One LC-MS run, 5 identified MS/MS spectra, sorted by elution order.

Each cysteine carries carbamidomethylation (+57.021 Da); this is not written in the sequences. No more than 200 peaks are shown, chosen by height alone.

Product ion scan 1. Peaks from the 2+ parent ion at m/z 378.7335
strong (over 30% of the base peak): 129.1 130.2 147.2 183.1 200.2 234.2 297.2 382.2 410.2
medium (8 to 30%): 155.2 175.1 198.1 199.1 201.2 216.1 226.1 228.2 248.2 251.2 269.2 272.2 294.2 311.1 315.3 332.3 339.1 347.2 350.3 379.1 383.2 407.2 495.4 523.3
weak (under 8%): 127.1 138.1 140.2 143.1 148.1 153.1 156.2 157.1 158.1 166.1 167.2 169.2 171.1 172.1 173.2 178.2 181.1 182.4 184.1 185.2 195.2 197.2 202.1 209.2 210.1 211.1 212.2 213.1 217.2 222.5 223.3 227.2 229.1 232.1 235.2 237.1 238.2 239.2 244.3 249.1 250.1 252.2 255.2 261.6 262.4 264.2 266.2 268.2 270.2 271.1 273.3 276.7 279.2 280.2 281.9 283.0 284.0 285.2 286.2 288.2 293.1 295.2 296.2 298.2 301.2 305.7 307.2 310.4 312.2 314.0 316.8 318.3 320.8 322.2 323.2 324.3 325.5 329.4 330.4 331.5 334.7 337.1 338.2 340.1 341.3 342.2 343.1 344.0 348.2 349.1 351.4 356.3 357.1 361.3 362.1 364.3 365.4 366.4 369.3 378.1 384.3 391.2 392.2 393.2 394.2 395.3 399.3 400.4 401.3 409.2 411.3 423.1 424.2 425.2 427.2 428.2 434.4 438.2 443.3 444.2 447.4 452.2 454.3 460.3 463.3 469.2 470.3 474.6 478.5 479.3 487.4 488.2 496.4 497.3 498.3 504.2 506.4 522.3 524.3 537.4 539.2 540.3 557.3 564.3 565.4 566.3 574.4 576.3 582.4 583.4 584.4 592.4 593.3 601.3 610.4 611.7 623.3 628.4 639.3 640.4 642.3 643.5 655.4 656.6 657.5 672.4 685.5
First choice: AQPILSK
Match probability: 95%
Not ruled out: AQPIISK [5%]
Interpreted peaks, assuming the first: y1 (147.2); y2 (234.2); y3 (347.2); y4 (460.3); b2 (200.2); b3 (297.2); b4 (410.2); b5 (523.3); b6 (610.4); y1-H2O (129.1); y2-H2O (216.1); b2-NH3 (183.1); b4-H2O (392.2); b4-NH3 (393.2); a3 (269.2); a5 (495.4); b4 isotope (411.3); b5 isotope (524.3)

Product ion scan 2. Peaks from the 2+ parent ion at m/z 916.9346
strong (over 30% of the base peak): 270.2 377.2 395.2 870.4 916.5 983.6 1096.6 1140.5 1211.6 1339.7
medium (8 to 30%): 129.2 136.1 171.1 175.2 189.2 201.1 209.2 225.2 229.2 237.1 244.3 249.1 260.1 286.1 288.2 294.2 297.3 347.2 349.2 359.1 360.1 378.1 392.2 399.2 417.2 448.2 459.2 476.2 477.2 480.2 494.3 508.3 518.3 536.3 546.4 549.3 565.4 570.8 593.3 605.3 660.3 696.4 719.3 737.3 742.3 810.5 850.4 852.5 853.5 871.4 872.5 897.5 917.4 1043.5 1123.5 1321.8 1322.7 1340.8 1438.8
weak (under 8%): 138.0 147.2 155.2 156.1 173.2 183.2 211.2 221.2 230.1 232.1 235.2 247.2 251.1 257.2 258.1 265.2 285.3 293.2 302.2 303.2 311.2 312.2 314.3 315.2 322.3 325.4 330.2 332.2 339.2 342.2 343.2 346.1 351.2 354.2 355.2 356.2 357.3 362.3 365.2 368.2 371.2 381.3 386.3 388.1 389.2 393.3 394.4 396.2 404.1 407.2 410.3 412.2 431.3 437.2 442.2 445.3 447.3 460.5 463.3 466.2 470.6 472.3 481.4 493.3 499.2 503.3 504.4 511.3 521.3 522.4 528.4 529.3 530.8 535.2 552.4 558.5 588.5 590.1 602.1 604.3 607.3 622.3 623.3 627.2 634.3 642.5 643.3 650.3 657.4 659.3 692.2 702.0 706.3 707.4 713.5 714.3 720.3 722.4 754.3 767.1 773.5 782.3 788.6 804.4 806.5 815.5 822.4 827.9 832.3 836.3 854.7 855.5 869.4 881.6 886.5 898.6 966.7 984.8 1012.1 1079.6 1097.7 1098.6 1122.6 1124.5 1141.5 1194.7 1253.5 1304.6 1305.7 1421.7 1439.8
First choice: STVEYLPGMLHSNCPK
Match probability: 90%
Interpreted peaks: y1 (147.2); y2 (244.3); y3 (404.1); y4 (518.3); y5 (605.3); y6 (742.3); y9 (1043.5); y10 (1140.5); y10++ (570.8); y11 (1253.5); b2 (189.2); b3 (288.2); b4 (417.2); y1-H2O (129.2); y10-H2O (1122.6); y10-NH3 (1123.5); b2-H2O (171.1); b3-H2O (270.2); b4-H2O (399.2); a3 (260.1); a4 (389.2); immonium Y (136.1); y10-NH3 isotope (1124.5); y10 isotope (1141.5)

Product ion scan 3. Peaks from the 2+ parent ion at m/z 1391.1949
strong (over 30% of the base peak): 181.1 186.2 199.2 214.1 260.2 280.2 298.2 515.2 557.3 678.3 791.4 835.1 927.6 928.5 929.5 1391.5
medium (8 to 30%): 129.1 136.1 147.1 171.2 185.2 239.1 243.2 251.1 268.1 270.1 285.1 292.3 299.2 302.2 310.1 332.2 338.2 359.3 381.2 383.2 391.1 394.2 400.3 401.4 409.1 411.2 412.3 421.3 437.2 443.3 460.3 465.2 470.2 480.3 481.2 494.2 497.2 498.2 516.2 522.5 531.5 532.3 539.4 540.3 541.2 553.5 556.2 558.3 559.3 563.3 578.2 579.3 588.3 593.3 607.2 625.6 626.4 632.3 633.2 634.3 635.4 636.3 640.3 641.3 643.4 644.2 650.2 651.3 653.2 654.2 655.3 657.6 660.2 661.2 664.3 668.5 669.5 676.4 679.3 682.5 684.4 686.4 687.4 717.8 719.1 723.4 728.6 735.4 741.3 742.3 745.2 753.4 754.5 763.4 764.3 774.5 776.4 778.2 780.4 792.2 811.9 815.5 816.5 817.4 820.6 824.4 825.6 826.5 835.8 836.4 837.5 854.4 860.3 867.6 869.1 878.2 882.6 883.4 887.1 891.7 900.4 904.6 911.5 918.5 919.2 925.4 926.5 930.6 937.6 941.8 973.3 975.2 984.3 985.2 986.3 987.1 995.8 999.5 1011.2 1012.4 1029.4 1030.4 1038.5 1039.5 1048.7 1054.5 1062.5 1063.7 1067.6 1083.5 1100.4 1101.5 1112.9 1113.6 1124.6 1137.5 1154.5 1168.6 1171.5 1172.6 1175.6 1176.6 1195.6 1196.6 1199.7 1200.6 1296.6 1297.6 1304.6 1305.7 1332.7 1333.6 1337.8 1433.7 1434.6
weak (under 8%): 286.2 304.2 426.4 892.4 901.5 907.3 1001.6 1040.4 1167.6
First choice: NVADDYIHTAACLHSLALEEPTVIK as its M+1 isotope
Match probability: 99%
Interpreted peaks: y1 (147.1); y2 (260.2); y3 (359.3); y4 (460.3); y5 (557.3); y6 (686.4); y7 (815.5); y9 (999.5); y11 (1199.7); b2 (214.1); b3 (285.1); b4 (400.3); b5 (515.2); b6 (678.3); b7 (791.4); b9 (1029.4); b10 (1100.4); b11 (1171.5); b15++ (835.1); y1-H2O (129.1); y2-NH3 (243.2); y4-NH3 (443.3); y5-H2O (539.4); b3-NH3 (268.1); b4-NH3 (383.2); b5-H2O (497.2); b5-NH3 (498.2); b6-H2O (660.2); b6-NH3 (661.2); b10-NH3 (1083.5); b11-NH3 (1154.5); a2 (186.2); a9 (1001.6); immonium Y (136.1); b5 isotope (516.2); y5 isotope (558.3); b6 isotope (679.3)

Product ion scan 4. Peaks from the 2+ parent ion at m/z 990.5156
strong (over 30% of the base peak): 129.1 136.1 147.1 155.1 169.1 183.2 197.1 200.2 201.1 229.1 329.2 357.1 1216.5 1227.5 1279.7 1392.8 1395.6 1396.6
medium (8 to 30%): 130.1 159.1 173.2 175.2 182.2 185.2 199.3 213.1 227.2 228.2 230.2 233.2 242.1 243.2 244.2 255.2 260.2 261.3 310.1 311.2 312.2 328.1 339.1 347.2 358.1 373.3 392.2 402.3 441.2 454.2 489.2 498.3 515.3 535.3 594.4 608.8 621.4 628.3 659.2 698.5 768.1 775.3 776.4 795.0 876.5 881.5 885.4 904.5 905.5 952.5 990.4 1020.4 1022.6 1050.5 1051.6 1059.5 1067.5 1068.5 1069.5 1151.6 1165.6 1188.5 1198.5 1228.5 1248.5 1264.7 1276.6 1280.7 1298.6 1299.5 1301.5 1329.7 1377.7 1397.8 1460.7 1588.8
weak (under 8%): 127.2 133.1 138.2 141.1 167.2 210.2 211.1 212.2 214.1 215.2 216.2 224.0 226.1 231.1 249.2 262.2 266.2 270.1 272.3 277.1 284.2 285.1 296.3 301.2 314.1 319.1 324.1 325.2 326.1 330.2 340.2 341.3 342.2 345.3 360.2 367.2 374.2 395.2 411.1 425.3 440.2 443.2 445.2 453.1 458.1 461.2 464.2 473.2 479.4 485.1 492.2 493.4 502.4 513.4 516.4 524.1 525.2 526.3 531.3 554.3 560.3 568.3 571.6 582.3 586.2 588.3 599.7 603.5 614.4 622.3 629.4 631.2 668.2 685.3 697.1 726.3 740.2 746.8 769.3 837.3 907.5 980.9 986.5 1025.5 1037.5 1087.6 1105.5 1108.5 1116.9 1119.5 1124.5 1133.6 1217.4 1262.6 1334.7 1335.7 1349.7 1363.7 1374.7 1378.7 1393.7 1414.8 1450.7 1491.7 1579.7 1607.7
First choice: DLYPVINGGVPETTELLK with a sodium ion in place of a proton (+21.982 Da); the site is not settled
Match probability: 90%
Interpreted peaks: y1 (147.1); y2 (260.2); y3 (373.3); y4 (502.4); y5 (603.5); y8 (952.5); y9 (1051.6); y11 (1165.6); y12 (1279.7); y13 (1392.8); y14 (1491.7); y15 (1588.8); y15++ (795.0); y16++ (876.5); b2 (229.1); b3 (392.2); b4 (489.2); b5 (588.3); b12 (1276.6); b13 (1377.7); b15 (1607.7); y1-H2O (129.1); y2-H2O (242.1); y12-NH3 (1262.6); y13-H2O (1374.7); b2-H2O (211.1); b14-H2O (1460.7); a2 (201.1); a4 (461.2); a5 (560.3); a13 (1349.7); a14 (1450.7); immonium Y (136.1); y12 isotope (1280.7); b13 isotope (1378.7); y13 isotope (1393.7)

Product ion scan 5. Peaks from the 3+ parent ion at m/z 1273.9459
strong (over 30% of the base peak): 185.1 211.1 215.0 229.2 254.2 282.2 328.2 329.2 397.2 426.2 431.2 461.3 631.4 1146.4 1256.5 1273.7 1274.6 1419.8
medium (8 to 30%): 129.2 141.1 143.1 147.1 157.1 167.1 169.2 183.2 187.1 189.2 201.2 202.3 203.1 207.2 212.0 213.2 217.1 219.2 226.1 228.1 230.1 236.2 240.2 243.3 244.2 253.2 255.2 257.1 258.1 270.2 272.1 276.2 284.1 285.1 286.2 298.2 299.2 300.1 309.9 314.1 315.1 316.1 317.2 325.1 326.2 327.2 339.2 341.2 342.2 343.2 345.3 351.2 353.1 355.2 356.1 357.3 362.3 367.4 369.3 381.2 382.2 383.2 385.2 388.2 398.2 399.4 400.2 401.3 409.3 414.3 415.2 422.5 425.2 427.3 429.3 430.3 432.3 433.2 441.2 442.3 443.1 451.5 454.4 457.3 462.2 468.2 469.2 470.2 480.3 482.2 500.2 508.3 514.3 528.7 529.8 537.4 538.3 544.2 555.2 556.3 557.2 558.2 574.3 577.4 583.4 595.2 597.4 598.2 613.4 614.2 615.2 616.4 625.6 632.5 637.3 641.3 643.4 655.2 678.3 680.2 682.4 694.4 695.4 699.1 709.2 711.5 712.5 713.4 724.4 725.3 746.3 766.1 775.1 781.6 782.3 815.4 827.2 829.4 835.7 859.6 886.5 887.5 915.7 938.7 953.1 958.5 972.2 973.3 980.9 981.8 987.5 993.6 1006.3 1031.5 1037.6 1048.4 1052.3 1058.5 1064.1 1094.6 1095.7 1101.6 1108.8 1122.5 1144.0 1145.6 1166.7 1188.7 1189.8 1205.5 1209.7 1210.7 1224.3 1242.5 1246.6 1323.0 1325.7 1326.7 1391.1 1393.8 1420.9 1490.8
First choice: VDLVSFPSSPIMVDNDSSGTSDKDHSEILDGISNIK as its M+1 isotope
Match probability: 90%
Interpreted peaks: y1 (147.1); y4 (461.3); y6 (631.4); y8 (859.6); y10 (1101.6); y11 (1188.7); y12 (1325.7); y22++ (1166.7); y23++ (1224.3); b2 (215.0); b3 (328.2); b5 (514.3); y3-NH3 (357.3); y5-H2O (556.3); y6-H2O (613.4); b4-H2O (409.3); b6-H2O (643.4); a2 (187.1); y4 isotope (462.2); y6 isotope (632.5); y12 isotope (1326.7)

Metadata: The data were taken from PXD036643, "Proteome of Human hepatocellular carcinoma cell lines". Source organism: Homo sapiens. Cells lysed in T-PER with sonication, FASP trypsin digestion, high-pH reversed-phase tip fractionation into six fractions; nanoLC C18 80-min gradient on Orbitrap Fusion Lumos, DDA with HCD and ion-trap MS2. The sample: run type: fraction series; strain: HCCLM3; material: cultured cells; health: hepatocellular carcinoma; medium: DMEM with 10% fetal bovine serum; extract: whole-cell lysate tryptic peptides, high-pH reversed-phase fractionated; fraction: 5. Enzyme: trypsin. Fragmentation technique: HCD. The fragment scans are low resolution (about ±0.5 m/z).